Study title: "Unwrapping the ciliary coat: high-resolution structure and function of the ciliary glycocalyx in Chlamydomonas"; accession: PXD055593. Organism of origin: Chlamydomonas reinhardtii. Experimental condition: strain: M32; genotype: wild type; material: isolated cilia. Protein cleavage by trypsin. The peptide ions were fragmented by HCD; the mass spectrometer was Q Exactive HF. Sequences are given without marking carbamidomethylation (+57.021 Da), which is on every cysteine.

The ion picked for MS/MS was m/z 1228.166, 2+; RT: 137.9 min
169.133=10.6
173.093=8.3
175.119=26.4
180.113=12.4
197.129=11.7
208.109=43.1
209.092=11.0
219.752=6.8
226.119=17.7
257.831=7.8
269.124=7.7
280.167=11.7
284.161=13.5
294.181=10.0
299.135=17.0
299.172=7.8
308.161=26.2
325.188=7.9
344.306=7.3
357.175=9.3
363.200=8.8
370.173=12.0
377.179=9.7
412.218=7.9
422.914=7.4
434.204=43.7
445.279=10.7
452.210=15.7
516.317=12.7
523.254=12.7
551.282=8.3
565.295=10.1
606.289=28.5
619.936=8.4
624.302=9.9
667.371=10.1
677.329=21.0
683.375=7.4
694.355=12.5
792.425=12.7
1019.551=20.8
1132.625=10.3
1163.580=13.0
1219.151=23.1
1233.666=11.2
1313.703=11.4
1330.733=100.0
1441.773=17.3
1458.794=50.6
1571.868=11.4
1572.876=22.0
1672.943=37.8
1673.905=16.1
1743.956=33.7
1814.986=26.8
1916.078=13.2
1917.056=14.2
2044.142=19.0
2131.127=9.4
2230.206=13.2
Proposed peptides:
1) QPVSGATAATIQPTIGAVQVTTSTR - firm
Modifications: none; Elemental formula: C104H179N31O37; Calculated monoisotopic mass: 2454.3078 Da; Intensity explained: 67%; Backbone bonds with an ion: 17 of 24; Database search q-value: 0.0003; Precursor neutral mass: 2454.317 Da; Cleavage: one end was not made by the enzyme
Peak annotations: 175.119 is y1 +R | 363.200 is y3 +ST | 565.295 is y5 +TT | 792.425 is y7 +QV | 1019.551 is y10 +GAV | 1132.625 is y11 +I | 1233.666 is y12 +T | 1330.733 is y13 +P | 1458.794 is y14 +Q | 1571.868 is y15 +I | 1672.943 is y16 +T | 1743.956 is y17 +A | 1814.986 is y18 +A | 1916.078 is y19 +T | 2044.142 is y21 +GA | 2131.127 is y22 +S | 2230.206 is y23 +V | 226.119 is b2 +QP | 325.188 is b3 +V | 412.218 is b4 +S | 1313.703 is y13-NH3 | 1441.773 is y14-NH3 | 208.109 is b2-H2O | 209.092 is b2-NH3 | 308.161 is b3-NH3 | 452.210 is b5-NH3 | 523.254 is b6-NH3 | 624.302 is b7-NH3 | 694.355 is b8-H2O | 1219.151 is prec-H2O²⁺ | 169.133 is internal-PV-CO | 173.093 is internal-AT | 197.129 is internal-PV | 284.161 is internal-PVS | 299.172 is internal-AVQ